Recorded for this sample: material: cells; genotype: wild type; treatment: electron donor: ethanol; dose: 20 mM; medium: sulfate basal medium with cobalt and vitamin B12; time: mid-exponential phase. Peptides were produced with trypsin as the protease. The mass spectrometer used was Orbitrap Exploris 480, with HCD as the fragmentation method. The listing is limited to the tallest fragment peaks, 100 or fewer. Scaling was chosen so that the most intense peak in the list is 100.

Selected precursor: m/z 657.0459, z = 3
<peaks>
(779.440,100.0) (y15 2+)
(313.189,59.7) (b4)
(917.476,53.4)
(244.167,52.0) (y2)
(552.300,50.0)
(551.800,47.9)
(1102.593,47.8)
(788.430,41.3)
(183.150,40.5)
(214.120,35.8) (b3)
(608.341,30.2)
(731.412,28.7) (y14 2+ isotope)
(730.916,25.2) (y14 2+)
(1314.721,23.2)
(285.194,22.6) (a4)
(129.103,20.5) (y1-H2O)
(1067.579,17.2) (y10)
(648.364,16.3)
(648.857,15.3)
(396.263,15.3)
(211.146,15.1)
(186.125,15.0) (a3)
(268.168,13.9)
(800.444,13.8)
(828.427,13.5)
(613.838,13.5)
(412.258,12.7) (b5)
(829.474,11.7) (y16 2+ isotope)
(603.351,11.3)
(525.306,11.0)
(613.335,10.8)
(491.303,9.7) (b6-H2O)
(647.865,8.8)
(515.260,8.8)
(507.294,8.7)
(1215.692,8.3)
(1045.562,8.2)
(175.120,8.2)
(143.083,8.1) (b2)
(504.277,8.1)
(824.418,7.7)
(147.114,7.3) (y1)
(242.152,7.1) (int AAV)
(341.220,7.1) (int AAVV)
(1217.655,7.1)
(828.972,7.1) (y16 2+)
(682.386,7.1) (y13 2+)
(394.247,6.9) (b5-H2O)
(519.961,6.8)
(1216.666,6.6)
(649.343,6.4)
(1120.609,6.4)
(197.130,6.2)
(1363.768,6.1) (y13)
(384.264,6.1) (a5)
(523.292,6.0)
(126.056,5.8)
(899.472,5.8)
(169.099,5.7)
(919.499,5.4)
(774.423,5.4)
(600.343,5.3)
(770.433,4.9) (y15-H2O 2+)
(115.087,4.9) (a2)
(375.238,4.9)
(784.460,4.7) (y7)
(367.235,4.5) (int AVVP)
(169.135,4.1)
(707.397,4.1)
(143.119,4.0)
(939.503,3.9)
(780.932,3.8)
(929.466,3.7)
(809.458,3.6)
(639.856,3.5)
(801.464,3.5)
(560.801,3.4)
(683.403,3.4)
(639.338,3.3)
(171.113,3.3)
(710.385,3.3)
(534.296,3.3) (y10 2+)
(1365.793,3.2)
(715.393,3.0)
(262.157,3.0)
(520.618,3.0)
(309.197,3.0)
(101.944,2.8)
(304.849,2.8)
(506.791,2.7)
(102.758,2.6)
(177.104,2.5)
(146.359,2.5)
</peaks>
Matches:
- AAAVVPPPAKPADTPKVDPK	0.99
Modified residues: none | Theoretical neutral mass: 1968.1044 Da | Precursor error: +5.8 ppm | Intensity explained: 41% | Bond coverage: 10 of 19 | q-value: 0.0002 | From protein: SPOR domain-containing protein (C3Y92_11235, A0A4P6HKV6) | Residues: 157-176